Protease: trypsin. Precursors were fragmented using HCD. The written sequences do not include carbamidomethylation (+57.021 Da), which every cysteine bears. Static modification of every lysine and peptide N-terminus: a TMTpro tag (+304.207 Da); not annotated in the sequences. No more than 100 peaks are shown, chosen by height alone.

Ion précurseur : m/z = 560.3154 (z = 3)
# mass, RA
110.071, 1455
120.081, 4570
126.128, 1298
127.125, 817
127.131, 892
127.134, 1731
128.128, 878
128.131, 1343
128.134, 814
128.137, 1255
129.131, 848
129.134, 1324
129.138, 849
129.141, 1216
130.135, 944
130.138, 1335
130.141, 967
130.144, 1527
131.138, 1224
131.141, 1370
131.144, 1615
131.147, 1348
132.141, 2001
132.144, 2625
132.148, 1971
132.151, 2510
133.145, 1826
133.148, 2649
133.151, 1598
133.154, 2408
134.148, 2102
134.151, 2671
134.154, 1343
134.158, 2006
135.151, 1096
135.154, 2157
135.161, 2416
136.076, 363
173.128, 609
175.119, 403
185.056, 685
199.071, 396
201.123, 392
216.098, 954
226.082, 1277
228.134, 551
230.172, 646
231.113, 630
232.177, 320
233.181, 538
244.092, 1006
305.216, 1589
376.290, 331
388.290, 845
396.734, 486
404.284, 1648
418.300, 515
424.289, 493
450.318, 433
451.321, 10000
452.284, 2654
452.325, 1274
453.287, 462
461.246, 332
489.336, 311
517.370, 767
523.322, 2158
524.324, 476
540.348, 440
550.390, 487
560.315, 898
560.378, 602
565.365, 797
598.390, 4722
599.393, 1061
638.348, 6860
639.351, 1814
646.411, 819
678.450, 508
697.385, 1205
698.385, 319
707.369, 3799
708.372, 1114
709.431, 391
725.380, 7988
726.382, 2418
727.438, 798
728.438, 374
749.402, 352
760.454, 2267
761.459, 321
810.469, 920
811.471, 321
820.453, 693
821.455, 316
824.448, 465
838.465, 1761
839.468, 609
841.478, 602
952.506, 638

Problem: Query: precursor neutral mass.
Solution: The neutral mass is 1677.924 Da, from (m/z − 1.00728) × 3.

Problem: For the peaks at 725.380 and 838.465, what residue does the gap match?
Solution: The difference is 113.085, which corresponds to leucine or isoleucine (L/I), residue mass 113.084.

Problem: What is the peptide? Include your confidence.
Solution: FADSLNEFK
Chance of being right: 99%
Other contenders: none in contention

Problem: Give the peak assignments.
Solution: y1 451.321, b4 725.380, b3 638.348, y2 598.390, immonium F 120.081, b4-H2O 707.369, reporter 134.151, b1 452.284, reporter 133.148, reporter 132.144, reporter 132.151, b4 iso1 726.382, reporter 135.161, reporter 133.154, b2 523.322, reporter 135.154, reporter 134.148, reporter 134.158, reporter 132.141, reporter 132.148, reporter 133.145, b3 iso1 639.351, b5 838.465, reporter 127.134, reporter 131.144, reporter 133.151, whole tag 305.216, reporter 130.144, reporter 131.141, reporter 131.147, reporter 128.131, reporter 134.154, reporter 130.138, reporter 129.134, reporter 126.128, internal-NE-H2O 226.082, y1 iso1 452.325, reporter 128.137, reporter 131.138, reporter 129.141, a4 697.385, b4-H2O iso1 708.372, reporter 135.151, y2 iso1 599.393, internal-NE 244.092, reporter 130.141, internal-NE-CO 216.098, reporter 130.135, a5 810.469, precursor+++ 560.315, reporter 127.131, reporter 128.128, reporter 129.138, reporter 129.131, reporter 127.125, reporter 128.134, y3 727.438, b5-H2O 820.453, b6 952.506, internal-SL-CO 173.128, b5 iso1 839.468, y4 841.478, internal-LN 228.134, a1 424.289, b2 iso1 524.324, y4-NH3 824.448, b1 iso1 453.287, internal-SL 201.123, y3 iso1 728.438, a5 iso1 811.471, a4 iso1 698.385, b5-H2O iso1 821.455

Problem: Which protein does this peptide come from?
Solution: Rho GTPase-activating protein 26 (ARHGAP26, Q9UNA1), residues 60 to 68.